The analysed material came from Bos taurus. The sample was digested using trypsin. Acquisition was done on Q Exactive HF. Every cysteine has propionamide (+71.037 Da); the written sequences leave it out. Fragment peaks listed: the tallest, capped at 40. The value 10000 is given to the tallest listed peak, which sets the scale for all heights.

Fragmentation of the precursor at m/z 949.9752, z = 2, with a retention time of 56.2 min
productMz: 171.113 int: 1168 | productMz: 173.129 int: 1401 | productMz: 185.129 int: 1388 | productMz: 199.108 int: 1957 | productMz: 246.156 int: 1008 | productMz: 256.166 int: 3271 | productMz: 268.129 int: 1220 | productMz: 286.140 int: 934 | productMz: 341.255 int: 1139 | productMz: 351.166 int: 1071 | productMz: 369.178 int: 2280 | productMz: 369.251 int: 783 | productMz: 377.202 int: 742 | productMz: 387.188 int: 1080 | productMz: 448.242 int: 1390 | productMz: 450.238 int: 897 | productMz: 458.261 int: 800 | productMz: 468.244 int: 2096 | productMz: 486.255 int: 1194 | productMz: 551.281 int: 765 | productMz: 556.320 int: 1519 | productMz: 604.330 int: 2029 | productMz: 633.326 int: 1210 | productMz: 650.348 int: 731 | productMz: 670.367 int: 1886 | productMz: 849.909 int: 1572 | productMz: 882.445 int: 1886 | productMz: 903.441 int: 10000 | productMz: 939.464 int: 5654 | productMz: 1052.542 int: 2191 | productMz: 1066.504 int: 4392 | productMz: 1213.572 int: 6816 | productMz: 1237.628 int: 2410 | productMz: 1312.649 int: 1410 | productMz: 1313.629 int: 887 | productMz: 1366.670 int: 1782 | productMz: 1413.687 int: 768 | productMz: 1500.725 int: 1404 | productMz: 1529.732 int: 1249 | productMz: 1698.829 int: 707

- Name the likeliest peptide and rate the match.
  SIPTSTVFYPSDGVATEK, very strong

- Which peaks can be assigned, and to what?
  internal VA at 171.113, a2 at 173.129, internal PT at 199.108, internal PTS-H2O at 268.129, internal PTS at 286.140, y3 at 377.202, internal PTST at 387.188, y4 at 448.242, a5 at 458.261, b5-H2O at 468.244, b5 at 486.255, y6 at 604.330, internal PTSTVF at 633.326, y16^2+ at 849.909, y9 at 903.441, y10 at 1066.504, y11 at 1213.572, y12 at 1312.649, y13 at 1413.687, y14 at 1500.725, y16 at 1698.829
Probable second peptide in the scan: ALAIYEGQLGPDNPNVAR, charge 2, m/z 949.50; its peaks: b2 at 185.129, y2 at 246.156, b3 at 256.166, b4 at 369.251, y5 at 556.320, y6 at 670.367, y8 at 882.445, y9 at 939.464, y10 at 1052.542, y12 at 1237.628, y13 at 1366.670, y14 at 1529.732